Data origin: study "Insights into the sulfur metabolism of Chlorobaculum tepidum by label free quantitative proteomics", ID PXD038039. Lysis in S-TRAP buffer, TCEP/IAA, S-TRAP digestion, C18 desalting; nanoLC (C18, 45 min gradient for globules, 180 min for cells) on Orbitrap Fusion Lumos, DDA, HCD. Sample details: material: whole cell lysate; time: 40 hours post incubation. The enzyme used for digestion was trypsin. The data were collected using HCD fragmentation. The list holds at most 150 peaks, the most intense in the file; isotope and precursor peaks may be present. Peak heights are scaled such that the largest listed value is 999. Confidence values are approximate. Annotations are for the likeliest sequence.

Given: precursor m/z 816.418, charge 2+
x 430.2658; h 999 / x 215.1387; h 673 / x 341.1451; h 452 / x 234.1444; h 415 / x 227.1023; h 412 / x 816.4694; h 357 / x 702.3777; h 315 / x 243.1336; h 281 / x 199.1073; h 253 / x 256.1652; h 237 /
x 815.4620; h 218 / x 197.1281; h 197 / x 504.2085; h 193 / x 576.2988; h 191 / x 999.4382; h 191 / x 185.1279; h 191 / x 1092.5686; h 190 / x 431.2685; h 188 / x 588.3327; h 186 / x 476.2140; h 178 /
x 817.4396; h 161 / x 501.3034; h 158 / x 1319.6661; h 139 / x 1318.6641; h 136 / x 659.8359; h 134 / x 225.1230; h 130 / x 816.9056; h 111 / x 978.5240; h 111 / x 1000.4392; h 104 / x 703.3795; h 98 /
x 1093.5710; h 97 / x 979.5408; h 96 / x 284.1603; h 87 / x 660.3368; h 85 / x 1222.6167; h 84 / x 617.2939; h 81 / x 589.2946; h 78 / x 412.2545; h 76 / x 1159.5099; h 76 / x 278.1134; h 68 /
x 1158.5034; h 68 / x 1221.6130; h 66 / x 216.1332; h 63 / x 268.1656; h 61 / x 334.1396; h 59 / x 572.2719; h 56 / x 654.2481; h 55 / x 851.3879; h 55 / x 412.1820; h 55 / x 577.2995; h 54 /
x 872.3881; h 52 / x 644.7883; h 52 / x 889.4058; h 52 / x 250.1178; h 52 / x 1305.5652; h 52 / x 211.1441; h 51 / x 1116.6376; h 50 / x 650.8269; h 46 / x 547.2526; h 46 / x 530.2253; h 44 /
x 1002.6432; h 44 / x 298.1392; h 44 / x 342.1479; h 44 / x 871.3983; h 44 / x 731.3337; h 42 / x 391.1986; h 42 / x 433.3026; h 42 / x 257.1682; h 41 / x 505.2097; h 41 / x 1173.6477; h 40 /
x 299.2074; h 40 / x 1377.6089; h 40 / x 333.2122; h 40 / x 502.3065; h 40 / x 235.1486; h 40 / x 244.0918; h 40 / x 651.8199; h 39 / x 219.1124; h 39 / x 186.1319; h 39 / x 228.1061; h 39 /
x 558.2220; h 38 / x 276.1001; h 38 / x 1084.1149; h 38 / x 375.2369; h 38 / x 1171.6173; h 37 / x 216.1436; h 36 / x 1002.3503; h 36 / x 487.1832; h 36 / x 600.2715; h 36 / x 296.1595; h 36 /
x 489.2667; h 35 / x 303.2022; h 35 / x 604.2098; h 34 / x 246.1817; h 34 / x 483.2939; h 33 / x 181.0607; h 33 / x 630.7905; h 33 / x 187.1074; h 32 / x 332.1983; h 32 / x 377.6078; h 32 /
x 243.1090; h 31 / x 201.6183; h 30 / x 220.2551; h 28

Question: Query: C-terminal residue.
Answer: That is lysine (K).

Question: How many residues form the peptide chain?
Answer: Its length is 15 residues.

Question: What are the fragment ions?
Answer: 234.1444 -> y2 | 333.2122 -> y3 | 430.2658 -> y4 | 501.3034 -> y5 | 588.3327 -> y6 | 702.3777 -> y7 | 978.5240 -> y9 | 1092.5686 -> y10 | 1221.6130 -> y11 | 1318.6641 -> y12 | 659.8359 -> y12^2+ | 243.1336 -> b2 | 216.1332 -> y2-H2O | 412.2545 -> y4-H2O | 483.2939 -> y5-H2O | 650.8269 -> y12-H2O^2+ | 225.1230 -> b2-H2O | 296.1595 -> b3-H2O | 215.1387 -> a2 | 185.1279 -> int(LA) | 187.1074 -> int(VS) | 197.1281 -> int(PV) | 199.1073 -> int(PE-CO) | 227.1023 -> int(PE) | 244.0918 -> int(EN) | 250.1178 -> int(NY-CO) | 268.1656 -> int(APV) | 278.1134 -> int(NY) | 284.1603 -> int(PVS) | 298.1392 -> int(APE) | 341.1451 -> int(PEN) | 391.1986 -> int(NYI) | 412.1820 -> int(APEN) | 504.2085 -> int(PENY) | 617.2939 -> int(PENYI) | 731.3337 -> int(PENYIN) | 186.1319 -> int(LA) iso1 | 216.1436 -> a2 iso1 | 228.1061 -> int(PE) iso1 | 235.1486 -> y2 iso1 | 342.1479 -> int(PEN) iso1 | 431.2685 -> y4 iso1 | 502.3065 -> y5 iso1 | 505.2097 -> int(PENY) iso1 | 660.3368 -> y12^2+ iso1 | 703.3795 -> y7 iso1 | 1093.5710 -> y10 iso1 | 1222.6167 -> y11 iso1 | 1319.6661 -> y12 iso1

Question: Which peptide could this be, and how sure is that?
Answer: ELAPENYINSAPVSK
Reliability: almost certain, 99%
Other candidates: none